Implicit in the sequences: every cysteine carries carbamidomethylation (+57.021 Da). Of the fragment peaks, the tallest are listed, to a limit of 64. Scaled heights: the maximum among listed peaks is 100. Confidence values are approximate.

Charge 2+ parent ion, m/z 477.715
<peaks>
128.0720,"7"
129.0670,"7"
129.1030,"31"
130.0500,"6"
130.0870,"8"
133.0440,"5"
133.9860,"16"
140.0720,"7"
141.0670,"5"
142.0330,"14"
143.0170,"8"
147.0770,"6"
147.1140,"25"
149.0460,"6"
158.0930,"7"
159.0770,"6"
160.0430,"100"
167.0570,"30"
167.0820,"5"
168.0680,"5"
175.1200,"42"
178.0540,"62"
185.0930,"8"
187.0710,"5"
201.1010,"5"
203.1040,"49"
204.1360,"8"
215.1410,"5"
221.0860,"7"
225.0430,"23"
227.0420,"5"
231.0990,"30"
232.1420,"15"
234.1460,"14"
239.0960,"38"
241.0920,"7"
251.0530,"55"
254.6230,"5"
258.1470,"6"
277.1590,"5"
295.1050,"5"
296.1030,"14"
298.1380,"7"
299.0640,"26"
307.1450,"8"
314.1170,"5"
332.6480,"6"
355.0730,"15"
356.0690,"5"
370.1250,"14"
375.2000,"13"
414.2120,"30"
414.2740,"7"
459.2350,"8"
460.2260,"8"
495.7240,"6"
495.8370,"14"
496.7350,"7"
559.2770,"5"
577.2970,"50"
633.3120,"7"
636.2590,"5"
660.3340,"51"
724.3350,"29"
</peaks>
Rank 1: TEM[+15.9949]TTAER 95%
Theoretical neutral mass: 953.4124 Da; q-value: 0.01; Measured neutral mass: 953.415 Da; Order not fixed by the main ion series: T1-E2, A6-E7
Peaks accounted for:
<peaks>
128.0720,"7" <?>
129.0670,"7" <?>
129.1030,"31" <?>
130.0500,"6" <?>
130.0870,"8" <?>
133.0440,"5" <?>
133.9860,"16" <?>
140.0720,"7" <?>
141.0670,"5" <?>
142.0330,"14" <?>
143.0170,"8" <?>
147.0770,"6" <?>
147.1140,"25" <?>
149.0460,"6" <?>
158.0930,"7" <y_1-NH3>
159.0770,"6" <?>
160.0430,"100" <?>
167.0570,"30" <?>
167.0820,"5" <?>
168.0680,"5" <?>
175.1200,"42" <y_1>
178.0540,"62" <?>
185.0930,"8" <?>
187.0710,"5" <?>
201.1010,"5" <?>
203.1040,"49" <a_2>
204.1360,"8" <?>
215.1410,"5" <?>
221.0860,"7" <?>
225.0430,"23" <?>
227.0420,"5" <?>
231.0990,"30" <b_2>
232.1420,"15" <?>
234.1460,"14" <?>
239.0960,"38" <?>
241.0920,"7" <?>
251.0530,"55" <?>
254.6230,"5" <?>
258.1470,"6" <?>
277.1590,"5" <?>
295.1050,"5" <?>
296.1030,"14" <?>
298.1380,"7" <?>
299.0640,"26" <?>
307.1450,"8" <?>
314.1170,"5" <?>
332.6480,"6" <?>
355.0730,"15" <?>
356.0690,"5" <?>
370.1250,"14" <?>
375.2000,"13" <y_3>
414.2120,"30" <?>
414.2740,"7" <?>
459.2350,"8" <?>
460.2260,"8" <?>
495.7240,"6" <?>
495.8370,"14" <?>
496.7350,"7" <?>
559.2770,"5" <?>
577.2970,"50" <y_5>
633.3120,"7" <?>
636.2590,"5" <?>
660.3340,"51" <y_6-CH4SO>
724.3350,"29" <y_6>
</peaks>

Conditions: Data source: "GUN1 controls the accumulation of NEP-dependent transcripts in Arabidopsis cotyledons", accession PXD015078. The sample analysed here came from Arabidopsis thaliana. Sample details: strain: Col-0; genotype: wild type; material: seedlings (cotyledons); treatment: lincomycin; time: 6 days after sowing; extract: soluble protein fraction. The protease here was trypsin. The peptides were measured on Q Exactive.